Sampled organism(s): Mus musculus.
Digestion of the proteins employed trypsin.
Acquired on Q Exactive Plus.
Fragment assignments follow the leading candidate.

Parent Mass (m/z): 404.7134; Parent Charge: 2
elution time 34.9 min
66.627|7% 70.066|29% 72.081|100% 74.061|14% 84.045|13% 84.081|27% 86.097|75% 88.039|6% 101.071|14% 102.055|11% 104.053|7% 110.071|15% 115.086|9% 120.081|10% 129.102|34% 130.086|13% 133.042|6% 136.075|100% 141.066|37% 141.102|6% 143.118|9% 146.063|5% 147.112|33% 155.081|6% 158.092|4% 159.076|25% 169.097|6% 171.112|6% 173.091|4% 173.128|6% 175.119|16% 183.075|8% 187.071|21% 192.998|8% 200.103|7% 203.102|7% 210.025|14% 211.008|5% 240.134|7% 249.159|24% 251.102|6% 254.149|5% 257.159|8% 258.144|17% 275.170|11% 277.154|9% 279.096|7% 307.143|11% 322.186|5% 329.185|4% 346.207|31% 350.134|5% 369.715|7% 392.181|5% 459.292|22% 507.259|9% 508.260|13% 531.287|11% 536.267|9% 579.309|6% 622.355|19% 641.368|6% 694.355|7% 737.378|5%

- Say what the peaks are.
  147.112 is y1 +K | 275.170 is y2 +Q | 346.207 is y3 +A | 459.292 is y4 +L | 622.355 is y5 +Y | 737.378 is y6 +D | 187.071 is b2 +AD | 350.134 is b3 +Y | 129.102 is y1-H2O | 130.086 is y1-NH3 | 257.159 is y2-H2O | 258.144 is y2-NH3 | 159.076 is a2 | 392.181 is internal-DYL | 84.045 is imm Q-NH3 | 84.081 is imm K-NH3 | 86.097 is imm L/I | 88.039 is imm D | 101.071 is imm Q | 136.075 is imm Y

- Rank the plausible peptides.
  ADYLAQK (0.99)